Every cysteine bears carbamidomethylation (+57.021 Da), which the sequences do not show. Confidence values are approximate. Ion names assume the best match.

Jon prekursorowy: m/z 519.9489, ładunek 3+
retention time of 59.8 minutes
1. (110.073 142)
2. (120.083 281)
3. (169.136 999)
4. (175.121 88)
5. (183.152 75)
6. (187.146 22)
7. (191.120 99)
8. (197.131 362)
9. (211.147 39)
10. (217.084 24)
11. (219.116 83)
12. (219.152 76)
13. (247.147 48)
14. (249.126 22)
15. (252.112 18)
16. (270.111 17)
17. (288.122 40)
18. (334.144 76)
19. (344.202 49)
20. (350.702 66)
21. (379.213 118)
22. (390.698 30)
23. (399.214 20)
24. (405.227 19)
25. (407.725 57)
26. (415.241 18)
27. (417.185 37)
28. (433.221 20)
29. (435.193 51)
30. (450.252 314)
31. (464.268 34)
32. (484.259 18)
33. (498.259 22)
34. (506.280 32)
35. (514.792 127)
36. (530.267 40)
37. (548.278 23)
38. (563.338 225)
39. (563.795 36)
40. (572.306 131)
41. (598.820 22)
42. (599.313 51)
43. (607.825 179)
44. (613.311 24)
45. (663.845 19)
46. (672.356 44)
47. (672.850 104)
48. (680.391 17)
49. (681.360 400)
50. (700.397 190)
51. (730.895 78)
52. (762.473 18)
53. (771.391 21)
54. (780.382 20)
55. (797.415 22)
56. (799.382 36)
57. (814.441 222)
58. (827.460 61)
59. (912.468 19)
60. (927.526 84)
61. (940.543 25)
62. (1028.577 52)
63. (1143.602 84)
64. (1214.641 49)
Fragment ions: 175.121 y1, 379.213 y3, 450.252 y4, 563.338 y5, 700.397 y6, 350.702 y6++, 814.441 y7, 407.725 y7++, 927.526 y8, 464.268 y8++, 1028.577 y9, 514.792 y9++, 1143.602 y10, 572.306 y10++, 1214.641 y11, 607.825 y11++, 681.360 y12++, 730.895 y13++, 197.131 b2, 344.202 b3, 415.241 b4, 530.267 b5, 498.259 b9++, 433.221 y4-NH3, 797.415 y7-NH3, 399.214 y7-NH3++, 506.280 y9-NH3++, 563.795 y10-NH3++, 598.820 y11-H2O++, 599.313 y11-NH3++, 672.356 y12-H2O++, 672.850 y12-NH3++, 613.311 b6-H2O, 169.136 a2, 191.120 internal FA-CO, 217.084 internal DT, 219.116 internal FA, 219.152 internal VF-CO, 247.147 internal VF, 252.112 internal NH, 270.111 internal ADT-H2O, 288.122 internal ADT, 334.144 internal FAD, 435.193 internal FADT, 110.073 Imm-H, 120.083 Imm-F
Top candidate: PVFADTLNHLAGFR
Reliability: 99%
Next best: none close
Modified residues: none
Formula: C72H108N20O19
Theoretical neutral mass: 1556.8100 Da
Matched intensity: 91%
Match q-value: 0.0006
From protein: M3 family oligoendopeptidase (RAK27_06750, A0AAW9JS55)
Protein positions: 227-240
Species: Carnobacterium maltaromaticum
Specificity: one end was not made by the enzyme
Order not fixed by the main ion series: G12-F13

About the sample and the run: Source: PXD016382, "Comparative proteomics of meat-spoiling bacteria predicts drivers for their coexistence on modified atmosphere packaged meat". Experimental condition: material: bacterial cells; medium: meat simulation medium; time: exponential growth phase. The protease here was trypsin. Instrument: Q Exactive HF-X (fragmentation by HCD).